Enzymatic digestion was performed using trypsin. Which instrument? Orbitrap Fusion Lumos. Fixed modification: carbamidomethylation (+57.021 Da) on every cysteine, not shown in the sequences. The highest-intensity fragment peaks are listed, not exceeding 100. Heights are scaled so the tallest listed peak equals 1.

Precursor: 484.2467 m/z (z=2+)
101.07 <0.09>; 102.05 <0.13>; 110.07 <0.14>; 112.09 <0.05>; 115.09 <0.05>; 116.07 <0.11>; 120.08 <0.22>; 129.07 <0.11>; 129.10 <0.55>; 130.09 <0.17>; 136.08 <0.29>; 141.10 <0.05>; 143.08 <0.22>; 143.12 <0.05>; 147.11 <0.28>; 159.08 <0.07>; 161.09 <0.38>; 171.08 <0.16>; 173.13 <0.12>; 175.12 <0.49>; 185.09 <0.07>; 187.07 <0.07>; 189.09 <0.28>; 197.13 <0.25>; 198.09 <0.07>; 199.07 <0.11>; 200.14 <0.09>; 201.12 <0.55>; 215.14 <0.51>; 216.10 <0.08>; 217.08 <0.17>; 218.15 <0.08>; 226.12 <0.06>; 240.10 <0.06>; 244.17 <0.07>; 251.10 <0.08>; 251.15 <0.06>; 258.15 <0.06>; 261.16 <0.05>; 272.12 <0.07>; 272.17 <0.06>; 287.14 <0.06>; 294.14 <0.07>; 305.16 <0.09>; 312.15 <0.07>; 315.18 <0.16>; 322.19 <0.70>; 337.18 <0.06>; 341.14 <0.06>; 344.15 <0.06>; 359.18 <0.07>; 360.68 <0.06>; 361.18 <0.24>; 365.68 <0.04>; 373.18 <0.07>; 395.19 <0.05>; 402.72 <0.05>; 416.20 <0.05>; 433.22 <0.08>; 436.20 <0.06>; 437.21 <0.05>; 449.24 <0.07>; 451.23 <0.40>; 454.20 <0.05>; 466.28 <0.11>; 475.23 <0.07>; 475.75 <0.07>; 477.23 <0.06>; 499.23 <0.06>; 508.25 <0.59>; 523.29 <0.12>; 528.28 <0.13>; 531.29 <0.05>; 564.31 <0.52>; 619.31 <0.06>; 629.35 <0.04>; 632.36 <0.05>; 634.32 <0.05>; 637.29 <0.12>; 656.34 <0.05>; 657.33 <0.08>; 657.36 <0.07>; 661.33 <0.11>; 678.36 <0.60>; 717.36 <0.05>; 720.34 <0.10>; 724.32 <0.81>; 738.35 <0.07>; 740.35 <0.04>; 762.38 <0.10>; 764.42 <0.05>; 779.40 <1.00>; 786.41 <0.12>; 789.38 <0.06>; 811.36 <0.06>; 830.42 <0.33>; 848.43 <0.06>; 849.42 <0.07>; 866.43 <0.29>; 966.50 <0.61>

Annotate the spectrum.
175.12 y1+ +R
322.19 y2+ +F
451.23 y3+ +E
564.31 y4+ +L
678.36 y5+ +N
779.40 y6+ +T
866.43 y7+ +S
189.09 b2+ +TS
305.16 y2-NH3+
433.22 y3-H2O+
661.33 y5-NH3+
762.38 y6-NH3+
848.43 y7-H2O+
171.08 b2-H2O+
272.12 b3-H2O+
161.09 a2+
102.05 Imm-E
112.09 Imm-R-NH3
120.08 Imm-F

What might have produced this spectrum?
TSTNLEFR
Confidence: very high